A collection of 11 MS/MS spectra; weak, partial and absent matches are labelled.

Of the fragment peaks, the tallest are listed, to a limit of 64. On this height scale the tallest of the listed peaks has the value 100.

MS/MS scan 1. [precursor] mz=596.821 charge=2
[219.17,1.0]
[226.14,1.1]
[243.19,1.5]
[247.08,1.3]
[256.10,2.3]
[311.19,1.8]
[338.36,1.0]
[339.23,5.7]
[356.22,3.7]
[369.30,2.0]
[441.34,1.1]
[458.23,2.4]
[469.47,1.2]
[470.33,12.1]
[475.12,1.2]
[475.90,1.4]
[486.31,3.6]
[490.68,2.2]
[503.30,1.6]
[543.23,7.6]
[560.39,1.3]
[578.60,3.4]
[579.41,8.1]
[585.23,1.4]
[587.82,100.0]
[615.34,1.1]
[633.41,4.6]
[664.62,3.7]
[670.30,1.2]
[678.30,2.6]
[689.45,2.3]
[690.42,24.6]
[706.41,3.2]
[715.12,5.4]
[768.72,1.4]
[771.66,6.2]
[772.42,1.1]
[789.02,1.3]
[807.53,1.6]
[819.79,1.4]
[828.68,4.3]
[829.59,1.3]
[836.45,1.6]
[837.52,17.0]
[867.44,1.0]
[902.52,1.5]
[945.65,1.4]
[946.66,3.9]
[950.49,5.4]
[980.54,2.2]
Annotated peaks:
y2 +AR(+10.01) 256.10
y4 +TL 470.33
y5 +Y 633.41
y6 +G 690.42
y7 +F 837.52
y8 +L 950.49
b3 +QNL 356.22
b3-NH3 339.23
b4-NH3 486.31
b5-NH3 543.23
b6-NH3 706.41
a9 980.54
p-H2O²⁺ 587.82
Shortlist:
1) QNLFGYTLAR(+10.01), 0.99
Modifications: a heavy SILAC label on R10
Cleavages seen: 6 of 9
Species: Staphylococcus aureus
Measured neutral mass: 1191.627 Da

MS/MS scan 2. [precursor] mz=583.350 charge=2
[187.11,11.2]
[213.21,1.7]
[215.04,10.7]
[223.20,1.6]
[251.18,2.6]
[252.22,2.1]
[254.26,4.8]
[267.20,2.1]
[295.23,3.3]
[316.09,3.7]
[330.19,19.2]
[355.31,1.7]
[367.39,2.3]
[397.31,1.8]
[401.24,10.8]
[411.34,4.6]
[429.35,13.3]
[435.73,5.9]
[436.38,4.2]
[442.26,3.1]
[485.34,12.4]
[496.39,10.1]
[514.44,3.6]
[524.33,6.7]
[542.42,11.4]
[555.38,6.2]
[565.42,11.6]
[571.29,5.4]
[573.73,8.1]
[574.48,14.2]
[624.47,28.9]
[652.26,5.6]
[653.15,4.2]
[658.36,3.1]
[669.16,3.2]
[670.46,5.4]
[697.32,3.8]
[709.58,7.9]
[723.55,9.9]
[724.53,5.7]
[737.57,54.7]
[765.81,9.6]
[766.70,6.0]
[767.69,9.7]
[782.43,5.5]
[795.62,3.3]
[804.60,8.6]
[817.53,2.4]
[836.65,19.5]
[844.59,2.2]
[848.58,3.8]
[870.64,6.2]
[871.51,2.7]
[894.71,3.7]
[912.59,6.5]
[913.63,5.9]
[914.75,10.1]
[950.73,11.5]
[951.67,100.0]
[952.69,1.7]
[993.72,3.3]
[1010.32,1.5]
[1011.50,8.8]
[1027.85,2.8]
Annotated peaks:
y2 +VK(+8.01) 254.26
y3 +I 367.39
y4 +E 496.39
y5 +Q 624.47
y6 +L 737.57
y7 +V 836.65
y8 +D 951.67
b3 +TLD 330.19
b4 +V 429.35
b5 +L 542.42
b6 +Q 670.46
b8 +EI 912.59
b4-H2O 411.34
b7-NH3 782.43
b8-H2O 894.71
b9-H2O 993.72
a2 187.11
a4 401.24
a5 514.44
p-H2O²⁺ 574.48
y8 isotope 952.69
Shortlist:
1) TLDVLQEIVK(+8.01), 0.99
Modifications: a heavy SILAC label on K10
Cleavages seen: 7 of 9
Species: Staphylococcus aureus
Measured neutral mass: 1164.685 Da

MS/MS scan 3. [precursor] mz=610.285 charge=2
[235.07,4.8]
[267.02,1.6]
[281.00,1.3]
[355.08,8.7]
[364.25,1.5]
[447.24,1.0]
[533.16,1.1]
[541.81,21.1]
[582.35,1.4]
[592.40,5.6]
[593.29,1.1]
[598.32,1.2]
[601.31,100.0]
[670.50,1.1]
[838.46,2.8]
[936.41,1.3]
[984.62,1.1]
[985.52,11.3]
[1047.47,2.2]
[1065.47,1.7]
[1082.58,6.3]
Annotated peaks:
y3 +YEK(+8.01) 447.24
y6 +NNY 838.46
y7 +F 985.52
y8 +P 1082.58
y8²⁺ 541.81
b2 +HP 235.07
b7 936.41
b3-H2O 364.25
b8-H2O 1047.47
p-H2O²⁺ 601.31
Shortlist:
1) HPFNNYYEK(+8.01), 0.99
Modifications: a heavy SILAC label on K9
Cleavages seen: 5 of 8
Species: Staphylococcus aureus
Measured neutral mass: 1218.555 Da

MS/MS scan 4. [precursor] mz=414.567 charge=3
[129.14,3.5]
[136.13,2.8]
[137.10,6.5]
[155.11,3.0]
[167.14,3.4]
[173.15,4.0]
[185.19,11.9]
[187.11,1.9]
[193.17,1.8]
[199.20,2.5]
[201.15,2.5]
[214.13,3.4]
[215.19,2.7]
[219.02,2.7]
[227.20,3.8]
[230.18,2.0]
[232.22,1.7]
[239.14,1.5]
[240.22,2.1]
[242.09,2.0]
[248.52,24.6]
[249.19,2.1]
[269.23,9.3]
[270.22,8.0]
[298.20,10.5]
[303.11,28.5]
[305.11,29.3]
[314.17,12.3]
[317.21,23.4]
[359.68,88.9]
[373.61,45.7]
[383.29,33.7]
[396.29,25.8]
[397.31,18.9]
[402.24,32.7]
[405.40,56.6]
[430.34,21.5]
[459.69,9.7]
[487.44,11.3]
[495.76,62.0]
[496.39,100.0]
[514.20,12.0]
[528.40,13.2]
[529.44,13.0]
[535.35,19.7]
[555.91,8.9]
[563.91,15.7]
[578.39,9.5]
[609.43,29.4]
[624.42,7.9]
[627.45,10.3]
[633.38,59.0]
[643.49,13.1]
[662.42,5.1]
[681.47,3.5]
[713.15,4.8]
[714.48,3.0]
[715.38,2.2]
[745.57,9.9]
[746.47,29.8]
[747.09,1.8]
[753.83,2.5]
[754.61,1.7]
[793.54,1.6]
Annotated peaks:
y1 +K(+8.01) 155.11
y2 +N 269.23
y3 +N 383.29
y4 +I 496.39
y5 +I 609.43
y5²⁺ 305.11
b5 633.38
b5²⁺ 317.21
b6 +I 746.47
b6²⁺ 373.61
b7²⁺ +I 430.34
b8²⁺ +N 487.44
b9-H2O²⁺ 535.35
Shortlist:
1) YK(+8.01)DAFIINNK(+8.01), 0.98
Modifications: a heavy SILAC label on K2 and a heavy SILAC label on K10
Cleavages seen: 5 of 9
Species: Staphylococcus aureus
Measured neutral mass: 1240.679 Da

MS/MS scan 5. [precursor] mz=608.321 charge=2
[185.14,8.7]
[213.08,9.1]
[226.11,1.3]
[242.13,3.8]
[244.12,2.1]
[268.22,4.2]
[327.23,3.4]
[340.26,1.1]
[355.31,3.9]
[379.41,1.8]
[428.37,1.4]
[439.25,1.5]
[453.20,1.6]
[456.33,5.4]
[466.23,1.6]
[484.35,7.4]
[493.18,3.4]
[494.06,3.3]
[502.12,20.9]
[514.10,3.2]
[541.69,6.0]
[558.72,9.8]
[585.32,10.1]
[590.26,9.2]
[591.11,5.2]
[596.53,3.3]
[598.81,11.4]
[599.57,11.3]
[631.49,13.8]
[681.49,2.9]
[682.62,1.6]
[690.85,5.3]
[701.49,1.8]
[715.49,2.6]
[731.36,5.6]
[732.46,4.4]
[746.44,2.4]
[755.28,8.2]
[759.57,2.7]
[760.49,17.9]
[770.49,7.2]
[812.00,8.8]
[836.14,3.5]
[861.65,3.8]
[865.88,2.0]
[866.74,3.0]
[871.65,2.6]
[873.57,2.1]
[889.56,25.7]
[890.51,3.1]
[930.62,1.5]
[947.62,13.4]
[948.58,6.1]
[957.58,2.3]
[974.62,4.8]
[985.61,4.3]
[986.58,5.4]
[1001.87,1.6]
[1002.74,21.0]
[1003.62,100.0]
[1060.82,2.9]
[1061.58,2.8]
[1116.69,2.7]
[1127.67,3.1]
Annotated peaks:
y2 +SK(+8.01) 242.13
y3 +I 355.31
y4 +E 484.35
y5 +F 631.49
y6 +E 760.49
y7 +E 889.56
y8 +N 1003.62
y9 +I 1116.69
y9²⁺ 558.72
b2 +VI 213.08
b3 +N 327.23
b4 +E 456.33
b5 +E 585.32
b6 +F 732.46
b8 +EI 974.62
b9 +S 1061.58
y8-H2O 985.61
y8-NH3 986.58
b4-NH3 439.25
b6-NH3 715.49
b8-NH3 957.58
a2 185.14
y7 isotope 890.51
Shortlist:
1) VINEEFEISK(+8.01), 0.99
Modifications: a heavy SILAC label on K10
Cleavages seen: 9 of 9
Species: Staphylococcus aureus
Measured neutral mass: 1214.627 Da

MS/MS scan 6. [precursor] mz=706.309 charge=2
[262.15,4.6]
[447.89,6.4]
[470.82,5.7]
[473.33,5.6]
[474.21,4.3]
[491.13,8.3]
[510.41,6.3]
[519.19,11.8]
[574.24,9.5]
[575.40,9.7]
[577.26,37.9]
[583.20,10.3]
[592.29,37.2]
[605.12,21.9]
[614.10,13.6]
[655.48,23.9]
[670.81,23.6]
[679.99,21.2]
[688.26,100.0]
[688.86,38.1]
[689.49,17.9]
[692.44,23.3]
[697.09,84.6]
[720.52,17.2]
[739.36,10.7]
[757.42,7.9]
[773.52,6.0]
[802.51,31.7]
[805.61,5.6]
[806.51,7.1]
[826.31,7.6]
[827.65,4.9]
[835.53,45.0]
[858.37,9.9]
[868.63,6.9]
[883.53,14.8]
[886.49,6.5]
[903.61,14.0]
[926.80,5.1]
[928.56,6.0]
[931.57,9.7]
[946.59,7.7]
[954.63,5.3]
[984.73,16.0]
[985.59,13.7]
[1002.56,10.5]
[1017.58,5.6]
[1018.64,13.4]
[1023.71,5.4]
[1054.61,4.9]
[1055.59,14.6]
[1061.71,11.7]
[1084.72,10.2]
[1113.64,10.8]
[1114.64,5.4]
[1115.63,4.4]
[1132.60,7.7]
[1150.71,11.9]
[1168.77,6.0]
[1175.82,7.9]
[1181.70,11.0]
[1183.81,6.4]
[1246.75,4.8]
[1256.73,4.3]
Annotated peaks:
y2 +NE 262.15
y6 655.48
y7 +F 802.51
y8 +T 903.61
y9 +D 1018.64
y10 +Y 1181.70
b6 757.42
b10 1150.71
y8-NH3 886.49
b5-H2O 592.29
b6-H2O 739.36
b8-H2O 946.59
b10-H2O 1132.60
b11-H2O 1246.75
p-H2O²⁺ 697.09
Shortlist:
1) ETYDTFK(+8.01)AGENE, 0.99
Modifications: a heavy SILAC label on K7
Cleavages seen: 6 of 11
Species: Staphylococcus aureus
Measured neutral mass: 1410.603 Da

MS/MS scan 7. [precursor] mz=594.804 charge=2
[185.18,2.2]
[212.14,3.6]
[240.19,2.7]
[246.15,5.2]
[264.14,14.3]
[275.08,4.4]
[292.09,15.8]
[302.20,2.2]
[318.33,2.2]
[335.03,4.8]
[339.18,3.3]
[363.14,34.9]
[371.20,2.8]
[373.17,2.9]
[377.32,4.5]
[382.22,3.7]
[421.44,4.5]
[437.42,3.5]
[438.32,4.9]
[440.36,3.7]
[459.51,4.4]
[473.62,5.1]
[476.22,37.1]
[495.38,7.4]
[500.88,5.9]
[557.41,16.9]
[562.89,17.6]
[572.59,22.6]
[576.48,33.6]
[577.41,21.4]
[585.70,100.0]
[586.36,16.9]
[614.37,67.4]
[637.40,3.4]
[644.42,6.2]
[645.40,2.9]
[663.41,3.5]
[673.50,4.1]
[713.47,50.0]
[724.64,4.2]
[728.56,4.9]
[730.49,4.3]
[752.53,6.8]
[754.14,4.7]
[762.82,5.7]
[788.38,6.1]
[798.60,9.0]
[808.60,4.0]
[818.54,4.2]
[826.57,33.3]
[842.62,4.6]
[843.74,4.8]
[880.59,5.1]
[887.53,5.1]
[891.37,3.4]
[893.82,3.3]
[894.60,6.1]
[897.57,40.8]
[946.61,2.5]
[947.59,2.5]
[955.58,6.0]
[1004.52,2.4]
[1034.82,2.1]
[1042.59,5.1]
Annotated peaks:
y3 +HSK 371.20
y6 +GGE 614.37
y7 +V 713.47
y8 +L 826.57
y9 +A 897.57
b2 +(+57.02)-SF 292.09
b3 +A 363.14
b4 +L 476.22
b8 818.54
b9 +H 955.58
b10 +S 1042.59
y8-H2O 808.60
y9-NH3 880.59
a2 264.14
y5 or b5-H2O 557.41
p-H2O²⁺ 585.70
Shortlist:
1) (+57.02)-SFALVGGEHSK, 0.65
2) anything else, 0.35
Measured neutral mass: 1187.593 Da

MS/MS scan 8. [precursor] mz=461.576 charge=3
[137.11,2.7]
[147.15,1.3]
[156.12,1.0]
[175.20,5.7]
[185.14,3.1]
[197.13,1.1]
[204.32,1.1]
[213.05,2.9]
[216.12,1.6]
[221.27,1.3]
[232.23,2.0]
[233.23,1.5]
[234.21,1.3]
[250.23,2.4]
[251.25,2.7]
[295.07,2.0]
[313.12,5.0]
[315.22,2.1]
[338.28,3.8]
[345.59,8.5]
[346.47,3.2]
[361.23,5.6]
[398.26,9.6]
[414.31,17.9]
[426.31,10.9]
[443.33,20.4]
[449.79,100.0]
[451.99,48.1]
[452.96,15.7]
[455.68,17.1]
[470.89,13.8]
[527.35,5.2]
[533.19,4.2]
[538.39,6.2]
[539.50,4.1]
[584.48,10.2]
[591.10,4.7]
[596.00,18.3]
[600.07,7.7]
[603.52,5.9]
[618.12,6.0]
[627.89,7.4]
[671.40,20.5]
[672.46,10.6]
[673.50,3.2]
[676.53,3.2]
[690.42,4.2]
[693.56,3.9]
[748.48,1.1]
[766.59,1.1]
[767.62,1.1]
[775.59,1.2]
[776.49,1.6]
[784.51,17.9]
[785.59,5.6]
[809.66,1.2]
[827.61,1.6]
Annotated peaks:
y1 +R 175.20
y3 +AD 361.23
y5 +NK 603.52
y6 +S 690.42
y6²⁺ 345.59
y7²⁺ +H 414.31
y8²⁺ +I 470.89
y9²⁺ +L 527.35
y10²⁺ +N 584.48
y11²⁺ +S 627.89
b4 443.33
b6 +IH 693.56
b3-NH3 313.12
b4-NH3 426.31
b11-H2O²⁺ 596.00
p-H2O³⁺ 455.68
Shortlist:
1) QSNLIHSNKADR, 0.99
Modifications: none
Cleavages seen: 9 of 11
Species: Staphylococcus aureus
Measured neutral mass: 1381.706 Da
Termini: one end was not made by the enzyme

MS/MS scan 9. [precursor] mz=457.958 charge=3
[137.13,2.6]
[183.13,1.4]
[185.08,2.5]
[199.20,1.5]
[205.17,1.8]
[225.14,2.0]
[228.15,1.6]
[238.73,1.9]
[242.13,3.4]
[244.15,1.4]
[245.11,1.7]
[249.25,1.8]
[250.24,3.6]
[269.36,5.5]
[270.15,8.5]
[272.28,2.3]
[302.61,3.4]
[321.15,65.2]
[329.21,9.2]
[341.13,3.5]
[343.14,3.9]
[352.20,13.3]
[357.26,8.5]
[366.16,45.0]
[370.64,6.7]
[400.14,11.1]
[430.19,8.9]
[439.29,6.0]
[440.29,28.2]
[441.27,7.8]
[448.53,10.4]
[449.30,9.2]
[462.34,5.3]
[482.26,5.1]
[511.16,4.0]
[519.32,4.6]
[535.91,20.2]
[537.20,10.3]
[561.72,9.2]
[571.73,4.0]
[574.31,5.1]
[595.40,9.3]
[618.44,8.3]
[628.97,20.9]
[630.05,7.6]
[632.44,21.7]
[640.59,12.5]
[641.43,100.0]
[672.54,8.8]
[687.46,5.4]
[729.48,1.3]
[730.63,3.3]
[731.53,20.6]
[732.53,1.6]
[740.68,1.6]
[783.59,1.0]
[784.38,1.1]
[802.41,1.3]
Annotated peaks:
y5 641.43
y5²⁺ 321.15
y10²⁺ 561.72
b5 519.32
b6 +I 632.44
b7 +V 731.53
b7²⁺ 366.16
y1-H2O 137.13
b3-H2O 329.21
b7-H2O²⁺ 357.26
b9-H2O²⁺ 462.34
b7 isotope 732.53
Shortlist:
1) IK(+8.01)PGDIVPIYLK(+8.01), 0.99
Modifications: a heavy SILAC label on K2 and a heavy SILAC label on K12
Cleavages seen: 4 of 11
Species: Staphylococcus aureus
Measured neutral mass: 1370.852 Da

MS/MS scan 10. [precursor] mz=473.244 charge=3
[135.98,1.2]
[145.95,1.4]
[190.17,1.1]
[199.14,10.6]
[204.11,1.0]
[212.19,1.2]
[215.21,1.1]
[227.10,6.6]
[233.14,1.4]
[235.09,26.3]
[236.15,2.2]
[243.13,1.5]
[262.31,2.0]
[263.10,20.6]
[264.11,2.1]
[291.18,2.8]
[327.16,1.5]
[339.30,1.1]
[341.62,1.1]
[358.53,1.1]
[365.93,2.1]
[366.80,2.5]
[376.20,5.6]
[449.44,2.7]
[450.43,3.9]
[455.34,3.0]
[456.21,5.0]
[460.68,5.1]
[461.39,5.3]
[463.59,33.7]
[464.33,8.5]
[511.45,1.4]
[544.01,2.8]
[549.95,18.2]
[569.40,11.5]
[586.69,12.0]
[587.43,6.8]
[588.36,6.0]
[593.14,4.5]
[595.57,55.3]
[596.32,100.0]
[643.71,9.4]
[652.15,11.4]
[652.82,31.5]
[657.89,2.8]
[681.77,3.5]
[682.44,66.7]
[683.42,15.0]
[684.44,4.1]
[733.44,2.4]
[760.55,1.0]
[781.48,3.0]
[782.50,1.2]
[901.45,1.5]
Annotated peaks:
y4 456.21
y5 +L 569.40
y6 +L 682.44
y9²⁺ +TSG 464.33
y11²⁺ +M(+15.99)D 595.57
y12²⁺ +D 652.82
b3 +IDM(+15.99) 376.20
y9-H2O²⁺ 455.34
y12-H2O²⁺ 643.71
y11-H2O²⁺ or y11-NH3²⁺ 586.69
y6 isotope 683.42
Shortlist:
1) IDM(+15.99)DTSGLLMVAK(+8.01), 0.98
Modifications: oxidation on M3 and a heavy SILAC label on K13
Cleavages seen: 7 of 12
Species: Staphylococcus aureus
Measured neutral mass: 1416.710 Da

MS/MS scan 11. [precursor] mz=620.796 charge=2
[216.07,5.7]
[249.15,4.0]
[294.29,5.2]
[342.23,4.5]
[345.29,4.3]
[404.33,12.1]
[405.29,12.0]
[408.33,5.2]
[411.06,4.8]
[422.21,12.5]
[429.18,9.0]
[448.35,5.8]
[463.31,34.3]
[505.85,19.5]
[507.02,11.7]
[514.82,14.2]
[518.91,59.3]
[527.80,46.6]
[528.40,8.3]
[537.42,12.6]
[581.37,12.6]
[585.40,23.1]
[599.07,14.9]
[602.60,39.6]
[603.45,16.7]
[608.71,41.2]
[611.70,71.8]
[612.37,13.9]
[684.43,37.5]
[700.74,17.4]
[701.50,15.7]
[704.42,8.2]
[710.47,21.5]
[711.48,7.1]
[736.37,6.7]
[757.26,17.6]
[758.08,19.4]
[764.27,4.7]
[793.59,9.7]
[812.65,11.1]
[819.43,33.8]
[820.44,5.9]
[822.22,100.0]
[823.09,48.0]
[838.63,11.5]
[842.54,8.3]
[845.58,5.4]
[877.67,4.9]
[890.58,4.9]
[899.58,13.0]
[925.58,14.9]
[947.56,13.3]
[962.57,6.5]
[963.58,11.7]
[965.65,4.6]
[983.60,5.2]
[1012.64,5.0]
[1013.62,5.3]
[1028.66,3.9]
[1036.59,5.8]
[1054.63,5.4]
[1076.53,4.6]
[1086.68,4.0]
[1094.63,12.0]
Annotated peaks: no ion series assigned
Shortlist: no peptide assigned
Measured neutral mass: 1239.577 Da

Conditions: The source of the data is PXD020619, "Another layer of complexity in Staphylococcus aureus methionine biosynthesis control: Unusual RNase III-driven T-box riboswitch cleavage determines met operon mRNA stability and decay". Taxonomy: Staphylococcus aureus subsp. aureus str. Newman. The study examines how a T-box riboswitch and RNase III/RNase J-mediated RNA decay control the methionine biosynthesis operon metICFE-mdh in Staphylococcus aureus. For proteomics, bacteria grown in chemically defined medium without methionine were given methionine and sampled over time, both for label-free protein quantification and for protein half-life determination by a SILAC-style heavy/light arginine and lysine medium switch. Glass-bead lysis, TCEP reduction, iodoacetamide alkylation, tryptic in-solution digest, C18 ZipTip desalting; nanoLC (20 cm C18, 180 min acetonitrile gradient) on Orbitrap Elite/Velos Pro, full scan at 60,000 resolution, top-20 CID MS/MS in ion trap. The protein sample was treated with trypsin for digestion. Fragments were measured at unit resolution, so match them within 0.5 m/z.